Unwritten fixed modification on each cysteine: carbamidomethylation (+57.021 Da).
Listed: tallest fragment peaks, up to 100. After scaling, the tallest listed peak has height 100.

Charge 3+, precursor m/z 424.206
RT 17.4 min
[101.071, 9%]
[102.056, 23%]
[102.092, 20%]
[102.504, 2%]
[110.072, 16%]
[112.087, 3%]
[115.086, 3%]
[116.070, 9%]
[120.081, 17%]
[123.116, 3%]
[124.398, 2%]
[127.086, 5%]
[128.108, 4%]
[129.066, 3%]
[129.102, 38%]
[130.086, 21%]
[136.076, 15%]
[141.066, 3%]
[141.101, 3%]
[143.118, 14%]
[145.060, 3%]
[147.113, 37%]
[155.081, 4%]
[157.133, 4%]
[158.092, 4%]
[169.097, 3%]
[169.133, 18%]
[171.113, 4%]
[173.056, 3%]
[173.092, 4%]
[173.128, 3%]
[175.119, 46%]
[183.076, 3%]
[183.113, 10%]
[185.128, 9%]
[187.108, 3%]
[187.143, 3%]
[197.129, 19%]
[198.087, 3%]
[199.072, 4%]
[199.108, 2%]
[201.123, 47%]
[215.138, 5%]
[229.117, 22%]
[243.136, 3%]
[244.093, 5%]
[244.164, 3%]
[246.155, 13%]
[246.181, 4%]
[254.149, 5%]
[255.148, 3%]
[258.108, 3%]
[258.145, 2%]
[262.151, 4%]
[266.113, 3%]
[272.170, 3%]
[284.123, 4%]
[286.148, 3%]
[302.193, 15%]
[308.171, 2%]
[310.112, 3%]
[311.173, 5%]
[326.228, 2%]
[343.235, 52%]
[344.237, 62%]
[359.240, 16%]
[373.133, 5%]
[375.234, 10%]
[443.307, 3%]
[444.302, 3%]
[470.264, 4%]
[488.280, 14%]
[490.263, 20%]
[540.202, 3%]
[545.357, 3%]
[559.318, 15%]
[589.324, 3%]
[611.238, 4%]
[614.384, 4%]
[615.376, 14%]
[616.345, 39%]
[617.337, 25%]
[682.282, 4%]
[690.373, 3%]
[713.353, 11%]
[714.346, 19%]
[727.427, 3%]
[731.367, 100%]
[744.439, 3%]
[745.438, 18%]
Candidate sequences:
* DGHTEAAVDLSR [90%]
PTMs: none | Chemical formula: C51H83N17O21 | Share of listed intensity explained: 15% | Species: Phaeodactylum tricornutum | Residues whose order the peaks leave open: D1-G2, T4-E5
Fragment assignments:
102.056: imm E
110.072: imm H
112.087: imm R-NH3
145.060: a2
158.092: y1-NH3
173.056: b2
175.119: y1
262.151: y2
310.112: b3
375.234: y3
490.263: y4
540.202: b5
589.324: y5
611.238: b6
682.282: b7

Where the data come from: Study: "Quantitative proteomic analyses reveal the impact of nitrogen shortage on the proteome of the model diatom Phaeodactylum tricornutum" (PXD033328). Sample origin: Phaeodactylum tricornutum. Sample details: strain: Pt1 CCMP2561; material: cells; time: 7 days. The peptides come from proteins digested with trypsin. Fragmentation by HCD; spectra measured on Q Exactive HF.